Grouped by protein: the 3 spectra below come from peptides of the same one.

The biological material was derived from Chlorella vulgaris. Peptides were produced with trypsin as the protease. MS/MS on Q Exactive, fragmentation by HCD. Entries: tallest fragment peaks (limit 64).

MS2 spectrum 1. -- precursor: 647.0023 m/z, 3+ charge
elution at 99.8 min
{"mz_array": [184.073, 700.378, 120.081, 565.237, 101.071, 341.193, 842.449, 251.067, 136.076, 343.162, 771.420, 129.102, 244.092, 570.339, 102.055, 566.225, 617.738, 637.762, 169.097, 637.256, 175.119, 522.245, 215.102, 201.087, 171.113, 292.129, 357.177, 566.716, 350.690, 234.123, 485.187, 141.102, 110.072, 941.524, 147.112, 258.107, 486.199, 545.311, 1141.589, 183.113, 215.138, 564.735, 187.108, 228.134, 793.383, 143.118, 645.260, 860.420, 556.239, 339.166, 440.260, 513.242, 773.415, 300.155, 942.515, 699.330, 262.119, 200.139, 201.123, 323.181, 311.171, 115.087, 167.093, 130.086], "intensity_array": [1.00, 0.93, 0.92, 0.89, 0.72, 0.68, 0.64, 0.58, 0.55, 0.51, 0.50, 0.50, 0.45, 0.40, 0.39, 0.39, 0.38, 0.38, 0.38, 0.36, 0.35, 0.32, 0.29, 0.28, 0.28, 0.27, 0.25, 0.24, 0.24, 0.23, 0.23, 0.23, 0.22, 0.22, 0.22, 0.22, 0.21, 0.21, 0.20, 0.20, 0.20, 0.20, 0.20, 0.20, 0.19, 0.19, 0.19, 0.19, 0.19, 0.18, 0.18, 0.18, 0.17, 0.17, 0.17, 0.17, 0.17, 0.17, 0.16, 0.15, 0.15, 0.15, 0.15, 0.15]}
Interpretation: VDQVEGAVAEVAAPYVH(+57.02)K
Probability correct: 90%
Interpreted peaks: immonium Q (101.07), immonium E (102.06), immonium H (110.07), y1-H2O (129.10), y1-NH3 (130.09), immonium Y (136.08), y1 (147.11), a2 (187.11), b2 (215.10), int. GAV (228.13), int. EGA (258.11), int. VAE (300.16), y2-H2O (323.18), int. QVE-H2O (339.17), y2 (341.19), b3 (343.16), y5^2+ (350.69), int. QVE (357.18), y3 (440.26), b7 (699.33), y5 (700.38), y6 (771.42), y7 (842.45), y8 (941.52), y10 (1141.59)

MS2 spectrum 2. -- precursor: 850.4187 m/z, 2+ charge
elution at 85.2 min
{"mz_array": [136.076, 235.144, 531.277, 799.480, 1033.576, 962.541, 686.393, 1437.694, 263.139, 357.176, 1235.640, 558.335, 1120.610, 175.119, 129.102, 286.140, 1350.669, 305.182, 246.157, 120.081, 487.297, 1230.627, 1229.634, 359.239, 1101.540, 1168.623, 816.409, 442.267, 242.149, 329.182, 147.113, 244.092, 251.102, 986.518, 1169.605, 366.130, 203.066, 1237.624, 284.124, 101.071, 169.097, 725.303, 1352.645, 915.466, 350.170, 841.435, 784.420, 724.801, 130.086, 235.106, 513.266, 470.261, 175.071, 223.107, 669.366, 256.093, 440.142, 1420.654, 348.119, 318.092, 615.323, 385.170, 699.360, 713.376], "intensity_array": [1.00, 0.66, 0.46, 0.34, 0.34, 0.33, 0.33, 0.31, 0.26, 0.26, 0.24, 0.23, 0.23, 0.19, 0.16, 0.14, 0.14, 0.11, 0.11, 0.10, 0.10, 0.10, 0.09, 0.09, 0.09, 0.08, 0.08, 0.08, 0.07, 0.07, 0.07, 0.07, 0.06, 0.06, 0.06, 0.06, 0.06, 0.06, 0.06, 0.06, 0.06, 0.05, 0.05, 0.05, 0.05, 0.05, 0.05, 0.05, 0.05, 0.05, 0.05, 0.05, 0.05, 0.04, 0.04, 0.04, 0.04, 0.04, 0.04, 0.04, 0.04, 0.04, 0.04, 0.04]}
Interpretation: VYSDN(+0.98)SAYLQAQLAR
Probability correct: 99%
Interpreted peaks: immonium Q (101.07), immonium Y (136.08), int. SD-CO (175.07), y1 (175.12), int. SD (203.07), int. YS-CO (223.11), int. AY (235.11), a2 (235.14), int. LQ (242.15), y2 (246.16), int. YS (251.10), b2 (263.14), int. SDN(+0.98) (318.09), int. YSD-H2O (348.12), b3 (350.17), y3 (359.24), int. YSD (366.13), y4 (487.30), y5 (558.34), y6-NH3 (669.37), y6 (686.39), y7 (799.48), y8 (962.54), y9 (1033.58), y10 (1120.61), y11 (1235.64), y12 (1350.67), y13 (1437.69)

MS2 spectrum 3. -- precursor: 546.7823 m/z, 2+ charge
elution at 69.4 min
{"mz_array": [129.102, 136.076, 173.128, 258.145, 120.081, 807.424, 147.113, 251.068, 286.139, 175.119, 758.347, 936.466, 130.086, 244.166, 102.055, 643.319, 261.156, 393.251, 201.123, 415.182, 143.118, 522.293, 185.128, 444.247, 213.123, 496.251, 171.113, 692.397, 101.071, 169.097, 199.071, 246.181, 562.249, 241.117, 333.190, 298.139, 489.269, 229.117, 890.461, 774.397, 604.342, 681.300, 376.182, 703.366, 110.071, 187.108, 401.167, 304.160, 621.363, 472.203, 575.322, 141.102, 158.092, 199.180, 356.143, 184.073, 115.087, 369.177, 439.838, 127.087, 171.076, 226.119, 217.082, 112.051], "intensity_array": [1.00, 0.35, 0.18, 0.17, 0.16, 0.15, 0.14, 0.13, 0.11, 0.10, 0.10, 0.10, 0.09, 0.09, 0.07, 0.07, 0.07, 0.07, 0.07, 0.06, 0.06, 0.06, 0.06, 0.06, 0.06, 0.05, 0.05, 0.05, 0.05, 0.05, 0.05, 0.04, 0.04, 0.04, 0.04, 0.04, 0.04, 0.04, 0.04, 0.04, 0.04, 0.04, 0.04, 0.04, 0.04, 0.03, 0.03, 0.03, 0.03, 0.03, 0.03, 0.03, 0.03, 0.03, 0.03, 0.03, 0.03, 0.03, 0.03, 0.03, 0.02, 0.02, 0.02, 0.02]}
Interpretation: (+57.02)-VEDAVEFVK
Probability correct: 85%
Other possibilities: anything else (15%)
Interpreted peaks: immonium E (102.06), immonium F (120.08), a1 (129.10), y1-NH3 (130.09), int. AV-CO (143.12), y1 (147.11), int. AV (171.11), int. VE-CO (201.12), int. VE (229.12), y2 (246.18), a2 (258.15), b2 (286.14), y3 (393.25), b3 (401.17), int. EDAV (415.18), b4 (472.20), y4 (522.29), y5 (621.36), y6 (692.40), y7 (807.42), y8 (936.47)

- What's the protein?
  Uncharacterized protein (D9Q98_001600, A0A9D4TUM8).

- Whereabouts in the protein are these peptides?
  VDQVEGAVAEVAAPYVHK (45-62), VYSDNSAYLQAQLAR (88-102), VEDAVEFVK (125-133).

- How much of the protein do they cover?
  In residues: 42 of 273, or 15%.